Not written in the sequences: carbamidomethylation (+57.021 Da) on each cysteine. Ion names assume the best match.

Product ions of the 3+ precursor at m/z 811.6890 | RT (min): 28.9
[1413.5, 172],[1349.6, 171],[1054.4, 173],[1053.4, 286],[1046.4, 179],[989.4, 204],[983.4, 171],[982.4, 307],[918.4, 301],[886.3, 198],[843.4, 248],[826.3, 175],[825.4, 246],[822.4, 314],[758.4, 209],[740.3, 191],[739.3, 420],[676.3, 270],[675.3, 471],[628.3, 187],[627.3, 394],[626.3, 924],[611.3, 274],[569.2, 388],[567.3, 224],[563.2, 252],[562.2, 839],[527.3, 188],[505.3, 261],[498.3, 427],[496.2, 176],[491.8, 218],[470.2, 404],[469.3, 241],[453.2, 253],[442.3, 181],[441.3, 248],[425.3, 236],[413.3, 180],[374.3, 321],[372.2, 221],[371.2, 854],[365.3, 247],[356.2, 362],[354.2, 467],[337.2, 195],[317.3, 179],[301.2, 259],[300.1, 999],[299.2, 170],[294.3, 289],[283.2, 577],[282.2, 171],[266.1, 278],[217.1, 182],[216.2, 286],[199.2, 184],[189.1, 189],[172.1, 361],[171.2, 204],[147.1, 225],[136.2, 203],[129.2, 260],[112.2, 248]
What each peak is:
147.1: y1 +K
294.3: y2 +M[Oxidation]
365.3: y3 +A
496.2: y4 +M
886.3: y8
1046.4: y9 +C
739.3: y14++
982.4: y19++
172.1: b2 +NG
300.1: b3 +Q
371.2: b4 +A
470.2: b5 +V
527.3: b6 +G
843.4: b9 +TNT
129.2: y1-H2O
282.2: b3-H2O
283.2: b3-NH3
354.2: b4-NH3
453.2: b5-NH3
611.3: b7-NH3
825.4: b9-H2O
372.2: b4 13C
Best hit: NGQAVGTNTIGSSEACM[Dioxidation]LGGMAM[Oxidation]K (moderate); else NGQAVGTNTIGSSEACMLGGM[Dioxidation]AM[Oxidation]K (very low)
Precursor neutral mass: 2432.045 Da

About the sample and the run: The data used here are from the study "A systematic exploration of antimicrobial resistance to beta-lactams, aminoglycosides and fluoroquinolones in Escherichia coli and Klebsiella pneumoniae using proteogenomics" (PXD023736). In terms of species, the sample is from Escherichia coli. The sample: material: cell pellet; medium: Mueller-Hinton II broth; time: overnight culture. Digested with trypsin. Mass spectrometer: Orbitrap Fusion Lumos. Fragmentation method: HCD. The fragment scans are low resolution (about ±0.5 m/z).